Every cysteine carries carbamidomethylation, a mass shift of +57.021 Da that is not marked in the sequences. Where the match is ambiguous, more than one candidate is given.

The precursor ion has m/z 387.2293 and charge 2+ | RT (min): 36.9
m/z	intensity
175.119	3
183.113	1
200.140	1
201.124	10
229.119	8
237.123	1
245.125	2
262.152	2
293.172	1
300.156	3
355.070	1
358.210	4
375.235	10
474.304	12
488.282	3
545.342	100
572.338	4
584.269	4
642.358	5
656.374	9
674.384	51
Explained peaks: {"175.119": "y1", "201.124": "a2", "229.119": "b2", "245.125": "y2-NH3", "262.152": "y2", "300.156": "b3", "358.210": "y3-NH3", "375.235": "y3", "474.304": "y4", "545.342": "y5", "656.374": "y6-H2O", "674.384": "y6"}
Ranking:
1) VEAVLSR, 0.99
Modifications: none | Formula: C33H60N10O11 | Error: -0.3 ppm | Share of listed intensity explained: 91% | Bond coverage: 6 of 6 | Protein match: EMILIN-1 (EMILIN1, Q9Y6C2) | Location: 929-935 | Precursor neutral mass: 772.444 Da | Residues the ladder does not order: none

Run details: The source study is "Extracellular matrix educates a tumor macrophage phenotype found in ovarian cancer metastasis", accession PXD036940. Source organism: Homo sapiens. Digestion was done with trypsin. The mass spectrometer was Q Exactive.